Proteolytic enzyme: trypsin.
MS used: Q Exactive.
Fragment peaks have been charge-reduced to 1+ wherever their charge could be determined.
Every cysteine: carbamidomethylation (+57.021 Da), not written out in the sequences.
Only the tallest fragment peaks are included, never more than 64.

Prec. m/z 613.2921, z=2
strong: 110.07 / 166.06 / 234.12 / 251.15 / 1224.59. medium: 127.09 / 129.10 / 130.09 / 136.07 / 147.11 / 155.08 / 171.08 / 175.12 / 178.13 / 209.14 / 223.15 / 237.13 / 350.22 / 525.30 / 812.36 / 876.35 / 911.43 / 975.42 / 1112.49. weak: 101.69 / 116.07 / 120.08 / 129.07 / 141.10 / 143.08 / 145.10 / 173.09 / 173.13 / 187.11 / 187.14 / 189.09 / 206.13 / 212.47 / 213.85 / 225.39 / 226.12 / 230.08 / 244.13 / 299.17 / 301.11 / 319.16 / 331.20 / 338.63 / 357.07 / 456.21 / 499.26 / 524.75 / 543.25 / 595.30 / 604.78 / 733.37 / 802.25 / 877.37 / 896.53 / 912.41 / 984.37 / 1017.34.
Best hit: LHVWM[Oxidation]SHGDK
Confidence: 0.99
Elemental formula: C54H80N16O15S
Explained intensity: 56%
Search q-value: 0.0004
Precursor neutral mass: 1224.570 Da
Stretches of unproven order: W4-M5, G8-D9
Annotation:
m/z 110.07: immonium H
m/z 129.10: y1-H2O
m/z 130.09: y1-NH3
m/z 147.11: y1
m/z 209.14: HV-CO internal
m/z 223.15: a2
m/z 237.13: HV internal
m/z 244.13: y2-H2O
m/z 251.15: b2
m/z 319.16: y3
m/z 350.22: b3
m/z 456.21: y4
m/z 543.25: y5
m/z 604.78: prec-NH3^2+
m/z 812.36: y7-CH4SO
m/z 876.35: y7
m/z 911.43: y8-CH4SO
m/z 975.42: y8
m/z 1112.49: y9